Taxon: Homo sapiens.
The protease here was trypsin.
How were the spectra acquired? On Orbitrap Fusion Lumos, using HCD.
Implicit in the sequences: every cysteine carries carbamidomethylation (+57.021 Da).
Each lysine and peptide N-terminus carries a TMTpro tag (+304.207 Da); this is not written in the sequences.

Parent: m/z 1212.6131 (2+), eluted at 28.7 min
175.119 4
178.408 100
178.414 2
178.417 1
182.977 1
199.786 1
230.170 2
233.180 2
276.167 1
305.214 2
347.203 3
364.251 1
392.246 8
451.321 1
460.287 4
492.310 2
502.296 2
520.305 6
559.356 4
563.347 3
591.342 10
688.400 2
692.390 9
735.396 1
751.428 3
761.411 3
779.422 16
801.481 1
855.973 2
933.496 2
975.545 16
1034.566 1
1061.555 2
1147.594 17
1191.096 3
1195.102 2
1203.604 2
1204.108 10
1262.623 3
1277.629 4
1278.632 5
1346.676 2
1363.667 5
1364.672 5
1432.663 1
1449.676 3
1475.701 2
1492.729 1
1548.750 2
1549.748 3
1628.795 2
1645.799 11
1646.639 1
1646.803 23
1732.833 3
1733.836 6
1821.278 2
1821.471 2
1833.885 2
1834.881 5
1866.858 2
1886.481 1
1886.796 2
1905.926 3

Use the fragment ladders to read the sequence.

A neutral mass of 2423.212 Da follows from the precursor at m/z 1212.6131 with charge 2+.

y-ion series, C-terminus onward, starting at 19.018 (water plus a proton):
y1 175.119: +156.101 = R
y2 276.167: +101.048 = T
y3 347.203: +71.036 = A
y4 460.287: +113.084 = L/I
y5 559.356: +99.069 = V
y6 688.400: +129.044 = E
y7 801.481: +113.081 = L/I
y9 975.545: +174.064 = a gap consistent with S + S
y11 1147.594: +172.049 = a gap that may be D + G (this step gives no order)
y12 1262.623: +115.029 = a gap consistent with D
y13 1363.667: +101.044 = T
y15 1548.750: +185.083 = a gap that may be A + N, or G + Q (this step gives no order)
y16 1645.799: +97.049 = P
y17 1732.833: +87.034 = S
y18 1833.885: +101.052 = T
Last y ion to MH+: 590.33 = a gap that this step does not resolve

b series, read from the N-terminus, starting from a proton (1.007):
b1 392.246: +391.239 = S with the terminal +304.21
b2 520.305: +128.059 = Q
b3 591.342: +71.037 = A
b4 692.390: +101.048 = T
b5 779.422: +87.032 = S
b7 933.496: +154.074 = a gap that may be G + P (this step gives no order)
b8 1061.555: +128.059 = Q
b10 1277.629: +216.074 = a gap that may be D + T, or E + S (this step gives no order)
b12 1449.676: +172.047 = a gap that may be D + G (this step gives no order)

b 933.496 plus y 1548.750 differs from the neutral mass plus two protons by 57.02 = G

Reading, N- to C-terminus: SQATSPGQT(115.029 Da)(172.047 Da)(174.064 Da)LEVLATR (unresolved stretches are given as masses). Read L as L or I.

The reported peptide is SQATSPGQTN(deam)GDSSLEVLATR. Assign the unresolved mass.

115.029 Da is N(deam), whose residues add up to 115.027.
172.047 Da is GD, whose residues add up to 172.048.
174.064 Da is SS, whose residues add up to 174.064.
The whole peptide comes to 2423.210 Da, against 2423.212 measured.

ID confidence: near certain, 99%
Peak identities: {"175.119": "y1", "276.167": "y2", "347.203": "y3", "460.287": "y4", "559.356": "y5", "688.400": "y6", "801.481": "y7", "975.545": "y9", "1147.594": "y11", "1262.623": "y12", "1363.667": "y13", "1548.750": "y15", "1645.799": "y16", "1732.833": "y17", "1833.885": "y18", "392.246": "b1", "520.305": "b2", "591.342": "b3", "692.390": "b4", "779.422": "b5", "933.496": "b7", "1061.555": "b8", "1277.629": "b10", "1449.676": "b12", "502.296": "b2-H2O", "761.411": "b5-H2O", "1432.663": "b12-NH3", "364.251": "a1", "492.310": "a2", "563.347": "a3", "751.428": "a5", "1203.604": "precursor-H2O^2", "1204.108": "precursor-NH3^2", "305.214": "whole tag", "1278.632": "b10+i", "1364.672": "y13+i", "1733.836": "y17+i"}